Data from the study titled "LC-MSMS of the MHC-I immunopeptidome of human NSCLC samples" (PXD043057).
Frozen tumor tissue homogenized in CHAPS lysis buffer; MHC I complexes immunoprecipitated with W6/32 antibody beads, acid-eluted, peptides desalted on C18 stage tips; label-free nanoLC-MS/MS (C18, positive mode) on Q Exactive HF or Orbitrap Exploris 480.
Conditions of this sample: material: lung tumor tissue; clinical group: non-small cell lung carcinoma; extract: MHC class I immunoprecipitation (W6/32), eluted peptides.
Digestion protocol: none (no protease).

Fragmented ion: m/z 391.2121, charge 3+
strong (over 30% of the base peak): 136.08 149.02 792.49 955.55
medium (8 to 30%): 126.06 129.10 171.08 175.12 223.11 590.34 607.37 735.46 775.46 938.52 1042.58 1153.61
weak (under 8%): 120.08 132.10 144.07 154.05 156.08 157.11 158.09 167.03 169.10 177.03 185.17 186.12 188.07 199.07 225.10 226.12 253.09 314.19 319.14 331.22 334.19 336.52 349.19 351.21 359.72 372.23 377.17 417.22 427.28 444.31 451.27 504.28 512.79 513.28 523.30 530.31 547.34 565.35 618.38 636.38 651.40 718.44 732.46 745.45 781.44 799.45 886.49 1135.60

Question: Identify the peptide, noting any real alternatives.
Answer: ESYGKYLRR
ID confidence: 99%

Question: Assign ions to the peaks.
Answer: 136.08 Y immonium | 157.11 y1-18 | 158.09 y1-17 | 175.12 y1 | 186.12 internal GK | 199.07 b2-18 | 314.19 y2-17 | 331.22 y2 | 349.19 internal YGK | 359.72 y5-17^2 | 427.28 y3-17 | 444.31 y3 | 512.79 y8-18^2 | 513.28 y8-17^2 | 590.34 y4-17 | 607.37 y4 | 718.44 y5-17 | 735.46 y5 | 775.46 y6-17 | 792.49 y6 | 938.52 y7-17 | 955.55 y7 | 1042.58 y8

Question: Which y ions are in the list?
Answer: y1, y2, y3, y4, y5, y6, y7 and y8.